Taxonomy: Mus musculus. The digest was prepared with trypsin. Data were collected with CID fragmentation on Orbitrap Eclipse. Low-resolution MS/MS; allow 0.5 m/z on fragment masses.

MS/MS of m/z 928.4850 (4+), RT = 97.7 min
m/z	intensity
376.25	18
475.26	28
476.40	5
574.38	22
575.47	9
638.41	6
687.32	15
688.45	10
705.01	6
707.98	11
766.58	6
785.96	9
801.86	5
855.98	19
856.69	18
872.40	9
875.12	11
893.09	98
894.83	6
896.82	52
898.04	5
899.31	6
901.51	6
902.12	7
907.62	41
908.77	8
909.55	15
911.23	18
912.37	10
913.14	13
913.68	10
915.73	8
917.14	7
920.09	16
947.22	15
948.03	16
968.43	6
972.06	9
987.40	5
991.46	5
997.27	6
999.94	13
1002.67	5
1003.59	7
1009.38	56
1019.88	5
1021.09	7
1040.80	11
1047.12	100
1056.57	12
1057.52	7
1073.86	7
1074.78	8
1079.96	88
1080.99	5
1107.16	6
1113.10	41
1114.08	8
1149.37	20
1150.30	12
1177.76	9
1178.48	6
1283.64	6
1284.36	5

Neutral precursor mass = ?
3709.911 Da, where the mass equals 4 times (m/z − 1.00728).

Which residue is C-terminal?
The residue is lysine (K).

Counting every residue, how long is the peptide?
It has 32 residues.

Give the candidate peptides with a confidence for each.
[TMT6plex]-ARAEEAAGQLRQELC[Carbamidomethyl]QAGGAGPDGTDGQLVVK[TMT6plex]
Match probability: 99%
Next best: none

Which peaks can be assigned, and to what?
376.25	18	y1
475.26	28	y2
476.40	5	y2 iso1
574.38	22	y3
575.47	9	y3 iso1
638.41	6	?
687.32	15	y4
688.45	10	?
705.01	6	?
707.98	11	y12 2+
766.58	6	?
785.96	9	?
801.86	5	?
855.98	19	?
856.69	18	?
872.40	9	y6
875.12	11	b24 3+
893.09	98	?
894.83	6	?
896.82	52	?
898.04	5	?
899.31	6	?
901.51	6	?
902.12	7	?
907.62	41	?
908.77	8	?
909.55	15	y24 3+
911.23	18	?
912.37	10	?
913.14	13	?
913.68	10	?
915.73	8	?
917.14	7	?
920.09	16	?
947.22	15	b26 3+
948.03	16	?
968.43	6	b8-NH3
972.06	9	?
987.40	5	y7
991.46	5	?
997.27	6	?
999.94	13	?
1002.67	5	?
1003.59	7	?
1009.38	56	?
1019.88	5	?
1021.09	7	b16 2+
1040.80	11	?
1047.12	100	?
1056.57	12	b17 2+
1057.52	7	?
1073.86	7	?
1074.78	8	?
1079.96	88	?
1080.99	5	?
1107.16	6	?
1113.10	41	?
1114.08	8	?
1149.37	20	b20 2+
1150.30	12	?
1177.76	9	b21 2+
1178.48	6	?
1283.64	6	b23 2+
1284.36	5	?

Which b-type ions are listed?
b16, b17, b20, b21, b23, b24 and b26.